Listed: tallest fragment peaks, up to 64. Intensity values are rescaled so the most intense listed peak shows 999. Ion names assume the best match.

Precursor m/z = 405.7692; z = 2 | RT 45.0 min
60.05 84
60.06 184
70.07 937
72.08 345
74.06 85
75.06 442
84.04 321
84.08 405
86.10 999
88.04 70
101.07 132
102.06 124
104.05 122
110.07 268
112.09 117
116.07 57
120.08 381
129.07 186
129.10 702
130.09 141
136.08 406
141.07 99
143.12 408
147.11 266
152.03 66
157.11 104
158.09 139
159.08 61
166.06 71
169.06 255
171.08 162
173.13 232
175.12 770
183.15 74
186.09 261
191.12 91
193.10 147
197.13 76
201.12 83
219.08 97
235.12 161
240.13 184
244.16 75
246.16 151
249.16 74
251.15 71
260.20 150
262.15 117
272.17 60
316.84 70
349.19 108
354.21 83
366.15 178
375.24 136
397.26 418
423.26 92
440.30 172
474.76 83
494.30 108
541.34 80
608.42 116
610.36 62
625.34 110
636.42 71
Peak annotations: 175.12: y1 +R; 541.34: y5; 440.30: b4; 636.42: b6 +PV; 157.11: y1-H2O; 158.09: y1-NH3; 354.21: y3-NH3; 608.42: a6; 397.26: parent-NH3^2; 70.07: imm. P; 72.08: imm. V; 86.10: imm. L/I; 112.09: imm. R-NH3
Peptide call: RIGIPVR
Assignment confidence: medium

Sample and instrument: The study's record names Homo sapiens and Mus musculus. Protease used: trypsin. Spectra were acquired on Q Exactive.